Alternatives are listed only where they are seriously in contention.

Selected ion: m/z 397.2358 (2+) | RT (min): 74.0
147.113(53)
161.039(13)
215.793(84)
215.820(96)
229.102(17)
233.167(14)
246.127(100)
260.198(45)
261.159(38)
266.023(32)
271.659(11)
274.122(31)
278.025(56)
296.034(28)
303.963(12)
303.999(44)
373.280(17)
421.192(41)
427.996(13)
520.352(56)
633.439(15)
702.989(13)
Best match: MAALFLK
Confidence: 75%
Alternative assignments: -
Peak assignments:
147.113 → y1+
246.127 → a3+
260.198 → y2+
274.122 → b3+
520.352 → y4+

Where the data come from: Derived from Bos taurus. Cleaved with trypsin. Fragment spectra were generated by HCD and measured on Q Exactive HF.